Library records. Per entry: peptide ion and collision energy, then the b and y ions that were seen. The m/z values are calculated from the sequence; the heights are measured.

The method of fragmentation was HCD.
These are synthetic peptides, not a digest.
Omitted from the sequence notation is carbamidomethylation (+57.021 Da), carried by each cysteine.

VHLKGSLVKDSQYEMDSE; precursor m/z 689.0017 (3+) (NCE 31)
148.060 100 y1
235.092 72 y2
237.135 70 b2
350.119 10 y3
350.219 35 b3
368.229 2 b7++
478.314 5 b4
481.160 7 y4
481.811 2 b9++
535.335 3 b5
539.324 3 b10++
582.840 3 b11++
646.870 17 b12++
728.401 18 b13++
735.451 10 b7
792.923 37 b14++
834.520 23 b8
858.443 8 b15++
915.956 21 b16++
959.472 6 b17++

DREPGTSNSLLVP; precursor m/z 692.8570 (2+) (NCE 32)
116.071 100 y1
215.139 34 y2
272.135 3 b2
372.170 1 b7++
401.178 12 b3
429.191 6 b8++
472.707 66 b9++
498.231 6 b4
529.249 29 b10++
555.252 3 b5
585.791 27 b11++
635.325 9 b12++
656.300 6 b6
743.332 5 b7
857.375 6 b8
944.407 32 b9
1057.491 63 b10
1170.575 58 b11
1269.643 23 b12

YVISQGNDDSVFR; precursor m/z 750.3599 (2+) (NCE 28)
175.119 6 y1
263.139 100 b2
322.187 10 y2
376.223 16 b3
421.256 3 y3
463.255 6 b4
508.288 12 y4
519.236 12 y9++
562.752 12 y10++
591.314 2 b5
619.294 22 y11++
623.315 10 y5
738.342 8 y6
852.385 13 y7
909.406 75 y8
1037.465 22 y9
1124.497 99 y10
1237.581 45 y11

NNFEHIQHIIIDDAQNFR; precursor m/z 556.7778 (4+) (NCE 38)
175.119 46 y1
229.093 22 b2
322.187 38 y2
376.162 9 b3
436.230 100 y3
505.204 2 b4
510.736 82 b8++
546.278 7 y9++
554.274 5 b14+++
564.289 64 y4
567.278 34 b9++
623.820 16 b10++
635.326 16 y5
642.263 12 b5
680.362 2 b11++
750.353 8 y6
755.347 11 b6
795.389 7 b13++
865.380 10 y7
883.406 29 b7
978.464 8 y8
1020.465 24 b8
1091.548 2 y9
1133.549 6 b9
1246.633 2 b10

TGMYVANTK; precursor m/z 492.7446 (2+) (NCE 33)
147.113 25 y1
159.076 38 b2
248.160 19 y2
290.117 20 b3
348.190 3 y6++
362.203 29 y3
413.710 2 y7++
433.241 73 y4
453.180 2 b4
532.309 83 y5
695.372 100 y6
826.413 21 y7
883.434 22 y8

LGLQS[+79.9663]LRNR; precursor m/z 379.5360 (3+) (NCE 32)
171.113 76 b2
175.119 100 y1
223.135 9 y3++
279.677 65 y4++
289.162 39 y2
445.263 12 y3
512.258 55 y8++
558.347 8 y4

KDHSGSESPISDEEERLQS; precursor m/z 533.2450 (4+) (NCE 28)
106.050 31 y1
234.108 4 y2
309.139 4 b9+++
347.193 3 y3
371.162 5 b7++
375.844 8 b11+++
381.188 5 b3
414.678 67 b8++
463.204 100 b9++
468.220 2 b4
503.294 12 y4
519.746 65 b10++
563.262 25 b11++
595.263 24 b16+++
612.274 9 b6
620.776 50 b12++
632.336 36 y5
632.957 6 b17+++
675.643 3 b18+++
685.297 26 b13++
741.316 7 b7
749.818 3 b14++
761.379 30 y6
828.348 24 b8
890.421 9 y7
892.390 9 b16++
948.932 6 b17++
1005.448 6 y8
1038.485 6 b10
1092.480 10 y9

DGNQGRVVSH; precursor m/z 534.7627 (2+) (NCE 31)
156.077 100 y1
243.109 62 y2
287.099 10 b3
342.177 7 y3
448.738 17 y8++
477.249 33 y9++
654.368 17 y6
727.348 10 b7
782.427 10 y7
826.417 50 b8
913.449 57 b9

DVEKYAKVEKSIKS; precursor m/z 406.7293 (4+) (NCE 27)
106.050 16 y1
215.103 22 b2
217.634 9 y4++
234.145 16 y2
281.682 5 y5++
306.859 2 y8+++
330.538 3 y9+++
347.229 7 y3
384.892 3 y10+++
395.737 16 y7++
397.552 3 b10+++
426.563 2 b11+++
427.591 19 y11+++
434.261 17 y4
459.785 10 y8++
470.605 100 y12+++
495.303 10 y9++
503.628 26 y13+++
506.956 33 b13+++
562.356 3 y5
576.835 34 y10++
595.824 12 b10++
635.304 3 b5
691.398 5 y6
705.404 3 y12++
790.467 3 y7

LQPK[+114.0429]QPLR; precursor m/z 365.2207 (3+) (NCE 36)
175.119 61 y1
193.132 4 y3++
242.150 22 b2
288.203 16 y2
339.203 4 b3
385.256 100 y3
426.756 8 y6++
513.314 29 y4
755.452 26 y5